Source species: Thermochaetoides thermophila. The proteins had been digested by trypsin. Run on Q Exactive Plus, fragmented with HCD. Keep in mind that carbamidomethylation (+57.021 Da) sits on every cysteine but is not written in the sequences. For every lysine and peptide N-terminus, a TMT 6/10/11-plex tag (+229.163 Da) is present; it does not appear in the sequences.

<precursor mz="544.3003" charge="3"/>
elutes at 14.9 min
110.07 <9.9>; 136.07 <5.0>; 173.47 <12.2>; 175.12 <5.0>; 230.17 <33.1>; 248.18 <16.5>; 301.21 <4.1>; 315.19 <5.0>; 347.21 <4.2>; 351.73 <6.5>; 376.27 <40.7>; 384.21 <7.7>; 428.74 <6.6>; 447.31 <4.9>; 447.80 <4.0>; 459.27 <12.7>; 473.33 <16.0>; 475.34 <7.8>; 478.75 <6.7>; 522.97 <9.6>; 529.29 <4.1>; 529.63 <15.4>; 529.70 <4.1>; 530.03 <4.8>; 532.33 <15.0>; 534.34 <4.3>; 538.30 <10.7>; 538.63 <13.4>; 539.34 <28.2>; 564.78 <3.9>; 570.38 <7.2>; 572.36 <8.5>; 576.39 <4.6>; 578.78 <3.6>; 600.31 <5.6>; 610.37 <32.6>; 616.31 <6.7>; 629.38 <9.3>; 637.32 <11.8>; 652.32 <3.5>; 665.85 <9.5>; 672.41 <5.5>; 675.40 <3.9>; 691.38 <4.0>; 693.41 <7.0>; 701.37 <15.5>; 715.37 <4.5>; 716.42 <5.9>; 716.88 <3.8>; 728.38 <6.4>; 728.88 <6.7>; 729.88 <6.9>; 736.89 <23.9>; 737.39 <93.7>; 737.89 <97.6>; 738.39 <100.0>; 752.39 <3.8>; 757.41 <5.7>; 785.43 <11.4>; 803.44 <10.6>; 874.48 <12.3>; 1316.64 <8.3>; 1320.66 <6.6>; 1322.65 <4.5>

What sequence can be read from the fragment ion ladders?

Since the precursor at m/z 544.3003 has charge 3+, its neutral mass is 1629.879 Da.

The y ladder begins at 19.018 (water plus a proton) and is read from the C-terminus:
y1 376.27: +357.25 = K(+229.16)
y2 539.34: +163.07 = Y
y3 610.37: +71.03 = A
y4 757.41: +147.04 = M(+15.99)
Delta mass, final y ion to intact peptide (MH+): 873.48 = an unassigned stretch

b fragments, read from the N-terminus, starting with one proton (1.007):
b2 459.27: +458.26 = a gap that could be Q + T, after taking off the terminal +229.16
b3 572.36: +113.09 = L/I
b4 629.38: +57.02 = G
b6 803.44: +174.06 = perhaps S + S
b7 874.48: +71.04 = A

Result: <gap 458.26>LG<gap 174.06>AM[Oxidation]AYK, incomplete where a mass is shown. Mass does not tell L from I, so L stands for either.

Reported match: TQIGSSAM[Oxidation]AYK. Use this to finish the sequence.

458.26: [TMT6plex]-TQ, 458.269 by calculation
174.06: SS, 174.064 by calculation
Its calculated mass is 1629.880 Da, and the precursor gives 1629.879.

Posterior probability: 99%
Interpreted peaks: y1 = 376.27 | whole tag = 230.17 | y3 = 610.37 | y2 = 539.34 | prec-H2O^3+ iso1 = 538.63 | b2 = 459.27 | b7 = 874.48 | b6-H2O = 785.43 | prec-H2O^3+ = 538.30 | b6 = 803.44 | prec-CH4SO^3+ = 522.97 | b4 = 629.38 | b3 = 572.36 | y4-CH4SO = 693.41 | y4 = 757.41 | imm. Y = 136.07